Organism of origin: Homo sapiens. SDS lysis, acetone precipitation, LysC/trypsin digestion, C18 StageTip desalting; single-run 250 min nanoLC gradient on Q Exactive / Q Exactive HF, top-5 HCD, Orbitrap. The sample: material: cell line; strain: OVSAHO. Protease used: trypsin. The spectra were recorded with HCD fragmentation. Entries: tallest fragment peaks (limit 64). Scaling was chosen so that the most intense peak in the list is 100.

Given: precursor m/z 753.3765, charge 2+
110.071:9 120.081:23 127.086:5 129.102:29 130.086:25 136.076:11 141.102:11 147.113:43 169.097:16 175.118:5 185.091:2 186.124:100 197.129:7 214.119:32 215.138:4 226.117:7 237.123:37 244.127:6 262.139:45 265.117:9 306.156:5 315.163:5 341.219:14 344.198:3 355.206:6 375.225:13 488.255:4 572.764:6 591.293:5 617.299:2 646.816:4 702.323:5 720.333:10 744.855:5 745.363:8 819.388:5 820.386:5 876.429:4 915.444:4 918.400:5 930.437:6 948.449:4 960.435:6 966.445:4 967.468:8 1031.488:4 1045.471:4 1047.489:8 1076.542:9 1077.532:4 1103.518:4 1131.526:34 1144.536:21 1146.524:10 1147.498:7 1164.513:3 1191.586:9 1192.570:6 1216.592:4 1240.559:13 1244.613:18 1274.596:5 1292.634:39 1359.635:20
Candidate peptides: {"NVTDSLRESEIDK": 0.99}
Chemical formula: C61H104N18O26
Bonds covered: 9 of 12
Order taken from the database: N1-V2, S5-L6, S9-E10
Identified fragments:
110.071 9 none
120.081 23 none
127.086 5 none
129.102 29 y1-H2O
130.086 25 y1-NH3
136.076 11 none
141.102 11 none
147.113 43 y1
169.097 16 none
175.118 5 none
185.091 2 none
186.124 100 a2
197.129 7 none
214.119 32 b2
215.138 4 none
226.117 7 none
237.123 37 none
244.127 6 y2-H2O
262.139 45 y2
265.117 9 none
306.156 5 none
315.163 5 b3
341.219 14 none
344.198 3 none
355.206 6 none
375.225 13 y3
488.255 4 none
572.764 6 none
591.293 5 y5
617.299 2 none
646.816 4 y11^2+
702.323 5 y6-H2O
720.333 10 y6
744.855 5 p-NH3^2+
745.363 8 p-NH3^2+ isotope
819.388 5 none
820.386 5 none
876.429 4 y7
915.444 4 b8
918.400 5 none
930.437 6 none
948.449 4 none
960.435 6 none
966.445 4 none
967.468 8 none
1031.488 4 none
1045.471 4 none
1047.489 8 none
1076.542 9 y9
1077.532 4 none
1103.518 4 none
1131.526 34 b10
1144.536 21 none
1146.524 10 none
1147.498 7 none
1164.513 3 none
1191.586 9 y10
1192.570 6 none
1216.592 4 none
1240.559 13 none
1244.613 18 b11
1274.596 5 none
1292.634 39 y11
1359.635 20 b12